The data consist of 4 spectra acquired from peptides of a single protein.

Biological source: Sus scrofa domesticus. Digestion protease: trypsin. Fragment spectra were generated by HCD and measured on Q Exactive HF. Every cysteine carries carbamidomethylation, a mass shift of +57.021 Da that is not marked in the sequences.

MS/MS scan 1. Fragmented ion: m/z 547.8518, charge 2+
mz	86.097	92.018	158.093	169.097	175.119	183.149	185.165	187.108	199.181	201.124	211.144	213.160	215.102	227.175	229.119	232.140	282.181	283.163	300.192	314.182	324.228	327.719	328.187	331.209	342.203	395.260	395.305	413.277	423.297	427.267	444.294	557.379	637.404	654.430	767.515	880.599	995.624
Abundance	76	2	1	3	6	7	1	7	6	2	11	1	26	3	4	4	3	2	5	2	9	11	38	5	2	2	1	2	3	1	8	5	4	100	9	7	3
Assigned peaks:
86.10	immonium L/I
158.09	y1-NH3
175.12	y1
183.15	int. LP-CO
185.17	int. LV-CO
187.11	a2
199.18	int. LL-CO
201.12	int. DL-CO
211.14	int. LP
213.16	int. LV
215.10	b2
227.18	int. LL
229.12	int. DL
232.14	y2
300.19	a3
314.18	y3-NH3
324.23	int. LLP
327.72	y6++
328.19	b3
331.21	y3
342.20	int. DLL
423.30	int. PLLV
427.27	y4-NH3
444.29	y4
557.38	y5
637.40	y6-NH3
654.43	y6
767.52	y7
880.60	y8
995.62	y9
Likeliest peptide: VDLLPLLVGR - confident

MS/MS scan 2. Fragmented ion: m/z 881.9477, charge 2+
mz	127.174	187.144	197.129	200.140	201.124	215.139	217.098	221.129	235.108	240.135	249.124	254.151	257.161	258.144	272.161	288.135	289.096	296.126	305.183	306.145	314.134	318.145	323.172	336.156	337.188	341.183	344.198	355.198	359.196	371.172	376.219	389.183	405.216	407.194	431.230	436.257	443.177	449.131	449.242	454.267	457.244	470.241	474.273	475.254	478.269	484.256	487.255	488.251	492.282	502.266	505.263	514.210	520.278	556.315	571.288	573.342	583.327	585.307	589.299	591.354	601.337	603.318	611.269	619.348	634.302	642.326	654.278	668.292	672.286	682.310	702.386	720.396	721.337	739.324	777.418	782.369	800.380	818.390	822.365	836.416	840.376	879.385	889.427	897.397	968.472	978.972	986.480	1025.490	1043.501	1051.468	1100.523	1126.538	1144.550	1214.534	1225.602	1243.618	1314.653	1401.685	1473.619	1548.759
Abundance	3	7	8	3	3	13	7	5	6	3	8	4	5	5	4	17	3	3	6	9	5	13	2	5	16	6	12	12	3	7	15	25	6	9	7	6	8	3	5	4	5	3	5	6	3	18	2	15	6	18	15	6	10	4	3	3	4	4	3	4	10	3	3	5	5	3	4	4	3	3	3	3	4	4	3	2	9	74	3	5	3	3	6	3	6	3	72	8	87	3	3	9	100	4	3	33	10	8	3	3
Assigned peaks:
187.14	a2
197.13	b2-H2O
201.12	int. VT
215.14	b2
217.10	int. FS-H2O
221.13	int. TF-CO
235.11	int. FS
240.14	int. SAV-H2O
249.12	int. TF
254.15	int. AVT-H2O
258.14	int. SAV
272.16	int. AVT
288.14	int. FSA-H2O
296.13	int. PSE-H2O
305.18	y3
306.15	int. FSA
314.13	int. PSE
318.15	int. TFS-H2O
323.17	int. GPAP
336.16	int. TFS
344.20	b3-H2O
355.20	int. VTGP
359.20	y4-NH3
376.22	y4
405.22	int. FSAV
407.19	int. TFSA
431.23	b4-H2O
443.18	int. PSEE
449.24	b4
487.26	y5-H2O
492.28	a5
502.27	b5-H2O
505.26	y5
520.28	b5
591.35	a6
601.34	b6-H2O
611.27	int. PAPSEE
619.35	b6
634.30	y6
702.39	b7-H2O
720.40	b7
721.34	y7
777.42	b8
800.38	y8-H2O
818.39	y8
889.43	y9
968.47	y10-H2O
986.48	y10
1025.49	y11-H2O
1043.50	y11
1126.54	y12-H2O
1144.55	y12
1225.60	y13-H2O
1243.62	y13
1314.65	y14
1401.69	y15
1548.76	y16
Likeliest peptide: LTFSAVTGPAPSEEAGTK - confident

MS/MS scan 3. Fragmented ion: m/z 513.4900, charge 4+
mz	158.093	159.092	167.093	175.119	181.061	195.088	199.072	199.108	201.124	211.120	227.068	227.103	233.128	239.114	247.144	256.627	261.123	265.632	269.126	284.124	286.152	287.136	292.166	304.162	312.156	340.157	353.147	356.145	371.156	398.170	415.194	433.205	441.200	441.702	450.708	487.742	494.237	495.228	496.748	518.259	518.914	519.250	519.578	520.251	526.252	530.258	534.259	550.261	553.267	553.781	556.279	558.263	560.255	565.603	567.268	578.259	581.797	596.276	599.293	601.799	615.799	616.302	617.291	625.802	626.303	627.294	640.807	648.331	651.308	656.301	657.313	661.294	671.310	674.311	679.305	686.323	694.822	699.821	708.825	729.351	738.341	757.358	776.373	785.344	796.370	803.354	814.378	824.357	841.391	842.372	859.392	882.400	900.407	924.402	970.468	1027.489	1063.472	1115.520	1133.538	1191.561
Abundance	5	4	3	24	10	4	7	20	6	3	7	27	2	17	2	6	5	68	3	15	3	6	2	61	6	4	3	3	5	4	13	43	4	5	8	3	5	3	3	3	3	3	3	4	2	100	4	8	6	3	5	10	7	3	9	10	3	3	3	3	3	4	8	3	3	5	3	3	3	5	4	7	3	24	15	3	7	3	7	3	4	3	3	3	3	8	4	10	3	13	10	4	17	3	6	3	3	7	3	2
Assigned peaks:
158.09	y1-NH3
175.12	y1
199.11	int. PE-CO
211.12	int. TH-CO
227.07	b2-H2O
227.10	int. PE
233.13	int. YP-CO
239.11	int. TH
256.63	y4-H2O++
261.12	int. YP
265.63	y4++
284.12	int. PEG
286.15	y2-H2O
287.14	y2-NH3
292.17	int. YK
304.16	y2
356.15	int. PEE
371.16	int. PEGS
415.19	y3-H2O
433.21	y3
441.20	b4-H2O
441.70	y8-H2O++
450.71	y8++
518.26	int. KYPE
530.26	y4
556.28	int. TYKY
567.27	b9-H2O++
578.26	b5-H2O
615.80	b10-H2O++
616.30	b10-H2O++ iso1
617.29	y5
656.30	y6-H2O
674.31	y6
679.31	b6-H2O
708.83	b12-H2O++
785.34	y7-H2O
803.35	y7
842.37	b7-H2O
882.40	y8-H2O
900.41	y8
970.47	b8-H2O
1063.47	y9
1133.54	b9-H2O
1191.56	y10
Likeliest peptide: EDITHTYKYPEGSPEER - confident

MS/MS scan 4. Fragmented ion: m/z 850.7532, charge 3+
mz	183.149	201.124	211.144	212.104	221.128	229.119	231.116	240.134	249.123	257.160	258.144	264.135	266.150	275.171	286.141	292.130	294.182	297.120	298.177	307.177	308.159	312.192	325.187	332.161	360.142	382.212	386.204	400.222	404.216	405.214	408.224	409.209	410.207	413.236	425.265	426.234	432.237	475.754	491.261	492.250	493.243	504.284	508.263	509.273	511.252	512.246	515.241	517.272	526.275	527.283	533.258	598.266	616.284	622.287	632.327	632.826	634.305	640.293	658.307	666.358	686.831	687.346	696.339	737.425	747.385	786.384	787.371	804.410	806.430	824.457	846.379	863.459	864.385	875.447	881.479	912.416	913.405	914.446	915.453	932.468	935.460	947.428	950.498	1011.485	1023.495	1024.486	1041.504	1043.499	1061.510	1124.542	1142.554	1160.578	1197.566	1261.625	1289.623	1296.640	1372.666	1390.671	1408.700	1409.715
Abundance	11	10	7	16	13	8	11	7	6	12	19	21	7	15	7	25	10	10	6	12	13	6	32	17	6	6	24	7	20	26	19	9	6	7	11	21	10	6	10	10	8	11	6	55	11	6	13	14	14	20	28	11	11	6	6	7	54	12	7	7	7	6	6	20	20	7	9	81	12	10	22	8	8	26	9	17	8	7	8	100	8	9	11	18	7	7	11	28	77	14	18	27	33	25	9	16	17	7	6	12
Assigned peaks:
183.15	int. PL-CO
201.12	int. LS
211.14	int. PL
212.10	b2
221.13	int. TF-CO
229.12	int. VE
249.12	int. TF
257.16	y2-H2O
258.14	y2-NH3
275.17	y2
286.14	int. VEG
294.18	int. PLT-H2O
298.18	int. PLS
307.18	b3-H2O
308.16	b3-NH3
312.19	int. PLT
325.19	b3
360.14	int. TEE
386.20	y3-H2O
404.22	y3
408.22	b4-H2O
409.21	b4-NH3
426.23	b4
509.27	b5-H2O
515.24	y4-H2O
527.28	b5
533.26	y4
634.31	y5
696.34	y13-NH3++
737.43	b7
747.39	y6
804.41	y7
824.46	b8
863.46	b9-H2O
875.45	y8
881.48	b9
915.45	y9-NH3
932.47	y9
1023.50	b10-H2O
1024.49	b10-NH3
1041.50	b10
1043.50	y10-H2O
1061.51	y10
1124.54	b11-H2O
1142.55	b11
1160.58	y11
1261.63	y12
1289.62	b12
1372.67	b13-H2O
1390.67	b13
1408.70	y13
Likeliest peptide: NPLTTPLSGCTFTVEGAGLTEEQK - confident

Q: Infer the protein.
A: Protein-glutamine gamma-glutamyltransferase 2 (TGM2, A0A0B8RZZ6).

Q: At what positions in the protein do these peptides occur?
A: LTFSAVTGPAPSEEAGTK (57-74), EDITHTYKYPEGSPEER (437-453), NPLTTPLSGCTFTVEGAGLTEEQK (611-634), VDLLPLLVGR (652-661).

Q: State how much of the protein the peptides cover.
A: In residues: 69 of 687, or 10%.